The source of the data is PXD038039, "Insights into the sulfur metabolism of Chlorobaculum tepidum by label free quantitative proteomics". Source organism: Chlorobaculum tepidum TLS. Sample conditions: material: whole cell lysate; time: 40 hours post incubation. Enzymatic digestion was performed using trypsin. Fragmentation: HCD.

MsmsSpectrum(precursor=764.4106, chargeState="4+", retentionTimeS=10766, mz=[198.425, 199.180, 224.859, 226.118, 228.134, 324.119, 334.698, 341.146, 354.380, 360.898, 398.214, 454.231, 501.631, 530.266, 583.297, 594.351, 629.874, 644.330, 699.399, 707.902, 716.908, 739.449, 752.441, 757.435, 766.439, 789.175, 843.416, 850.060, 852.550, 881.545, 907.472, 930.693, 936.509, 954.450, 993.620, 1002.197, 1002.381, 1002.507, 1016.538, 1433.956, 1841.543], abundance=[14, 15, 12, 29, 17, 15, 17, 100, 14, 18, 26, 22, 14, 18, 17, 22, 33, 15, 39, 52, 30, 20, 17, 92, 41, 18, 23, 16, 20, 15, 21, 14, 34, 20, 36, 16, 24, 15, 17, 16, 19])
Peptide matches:
* RIPGFPIVLHGASSVPQDLVQM[+15.9949]INAHGGK, 90%
Mods: oxidation on M22; Elemental formula: C136H220N40O38S; Monoisotopic mass: 3053.6233 Da; Precursor error: -3.3 ppm; Share of listed intensity explained: 61%; Backbone bonds with an ion: 10 of 28; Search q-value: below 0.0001; Source protein: fructose-bisphosphate aldolase (fbaA, Q8KDJ7); Protein's organism: Chlorobaculum tepidum; Observed mass: 3053.613 Da; Order not shown by the fragments: R1-P6, I7-L9, H10-G11, P16-D18, L19-Q21, M22-I23, N24-A25, H26-K29
Annotation: 226.12 = internal PQ, 228.13 = internal VQ, 334.70 = b6(2+), 341.15 = internal PQD, 398.21 = y4, 454.23 = internal PQDL, 583.30 = y6, 594.35 = b11(2+), 629.87 = b12(2+), 707.90 = b14-H2O(2+), 716.91 = b14(2+), 757.44 = b15-H2O(2+), 766.44 = b15(2+), 843.42 = y8, 907.47 = y9-CH4SO, 936.51 = b18(2+), 954.45 = y9-NH3, 993.62 = b9